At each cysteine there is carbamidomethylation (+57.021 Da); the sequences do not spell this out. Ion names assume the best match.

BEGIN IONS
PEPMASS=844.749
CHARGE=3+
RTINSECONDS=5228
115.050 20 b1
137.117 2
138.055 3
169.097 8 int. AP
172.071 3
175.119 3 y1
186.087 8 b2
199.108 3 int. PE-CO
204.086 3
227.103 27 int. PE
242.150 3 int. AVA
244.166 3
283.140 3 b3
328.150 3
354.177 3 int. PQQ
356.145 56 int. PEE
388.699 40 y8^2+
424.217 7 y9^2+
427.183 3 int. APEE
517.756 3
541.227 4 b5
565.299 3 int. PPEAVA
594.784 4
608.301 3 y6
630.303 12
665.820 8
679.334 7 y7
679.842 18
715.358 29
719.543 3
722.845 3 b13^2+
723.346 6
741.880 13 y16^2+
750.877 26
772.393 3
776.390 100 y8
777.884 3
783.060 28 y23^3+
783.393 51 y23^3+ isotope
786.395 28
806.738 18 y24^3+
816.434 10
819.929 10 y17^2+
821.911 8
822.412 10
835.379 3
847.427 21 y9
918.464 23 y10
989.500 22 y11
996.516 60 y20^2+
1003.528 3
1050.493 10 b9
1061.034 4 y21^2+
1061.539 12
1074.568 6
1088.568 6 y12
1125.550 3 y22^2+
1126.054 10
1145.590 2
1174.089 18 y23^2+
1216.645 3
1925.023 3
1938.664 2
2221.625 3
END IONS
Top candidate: (carb)-AAPEEPQQRPPEAVAAAPAGTTSSR, 90%
Modified residues: carbamylation on the N-terminus | Elemental formula: C105H170N34O39 | Monoisotopic mass: 2531.2364 Da | Explained intensity: 71% | Bonds covered: 15 of 24 | Source protein: E3 ubiquitin-protein ligase ZFP91 (ZFP91, Q96JP5) | Location: 24-48 | Protein's organism: Homo sapiens | Measured neutral mass: 2531.225 Da | Residues whose order the peaks leave open: P6-Q8, P10-A13, G20-S24

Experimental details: The biological source of the sample is Homo sapiens. Sample details: material: cells; strain: 143B.TK- and its rho0 derivative (mixed); method: SILAC labelling, Q Exactive; silac mix: rho0 cells versus parental 143B.TK- cells. Enzymatic digestion was performed using trypsin. MS2 fragmentation method: HCD.